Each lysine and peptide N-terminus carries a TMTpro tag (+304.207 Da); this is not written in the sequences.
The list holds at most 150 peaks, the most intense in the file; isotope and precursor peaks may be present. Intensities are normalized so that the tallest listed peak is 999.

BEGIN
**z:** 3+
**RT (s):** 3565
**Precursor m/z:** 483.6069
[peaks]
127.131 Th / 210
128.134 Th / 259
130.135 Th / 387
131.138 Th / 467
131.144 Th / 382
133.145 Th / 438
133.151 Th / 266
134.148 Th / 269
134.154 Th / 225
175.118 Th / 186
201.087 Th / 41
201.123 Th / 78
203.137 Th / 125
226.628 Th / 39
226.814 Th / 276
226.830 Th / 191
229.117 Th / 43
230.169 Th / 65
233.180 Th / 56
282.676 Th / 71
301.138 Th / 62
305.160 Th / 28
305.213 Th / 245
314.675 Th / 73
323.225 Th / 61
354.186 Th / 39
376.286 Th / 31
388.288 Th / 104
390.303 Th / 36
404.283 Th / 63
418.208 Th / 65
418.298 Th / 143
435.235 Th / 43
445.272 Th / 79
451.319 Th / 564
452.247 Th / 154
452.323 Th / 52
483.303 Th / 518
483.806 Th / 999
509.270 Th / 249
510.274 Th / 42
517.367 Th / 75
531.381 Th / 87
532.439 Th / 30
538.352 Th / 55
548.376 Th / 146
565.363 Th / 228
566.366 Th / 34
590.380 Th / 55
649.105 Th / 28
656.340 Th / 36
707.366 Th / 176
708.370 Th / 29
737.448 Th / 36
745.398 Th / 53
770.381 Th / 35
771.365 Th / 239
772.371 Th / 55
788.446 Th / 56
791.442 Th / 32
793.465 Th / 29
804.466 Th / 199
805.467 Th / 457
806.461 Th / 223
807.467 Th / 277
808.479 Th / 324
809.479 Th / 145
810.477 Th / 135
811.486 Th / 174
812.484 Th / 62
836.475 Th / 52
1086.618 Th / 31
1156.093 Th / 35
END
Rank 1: M[+15.9949]GFDLNK
Confidence: 0.99
Close rivals: none found
PTMs: oxidation on M1; Elemental formula: C52[13C]14H107N11[15N]4O18S; Theoretical neutral mass: 1447.7990 Da; Mass error: -0.1 ppm; Share of listed intensity explained: 45%; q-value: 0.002; Protein: Restriction endonuclease type I HsdR N-terminal domain-containing protein (Bd2673, Q6MJU5)
Labelled peaks:
127.131  tag reporter
128.134  tag reporter
130.135  tag reporter
131.138  tag reporter
131.144  tag reporter
133.145  tag reporter
133.151  tag reporter
134.148  tag reporter
134.154  tag reporter
305.213  intact tag
445.272  b2-CH4SO
451.319  y1
452.247  b1
452.323  y1 iso1
509.270  b2
510.274  b2 iso1
565.363  y2
566.366  y2 iso1
656.340  b3
707.366  b4-CH4SO
708.370  b4-CH4SO iso1
771.365  b4
772.371  b4 iso1
793.465  y4

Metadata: Biological source: Bdellovibrio bacteriovorus HD100. Experimental condition: strain: HD100 and K-12 MG1655; material: cell pellet; genotype: wild type; medium: Ca/HEPES buffer. Peptides were produced with trypsin as the protease. Instrument: Orbitrap Fusion Lumos.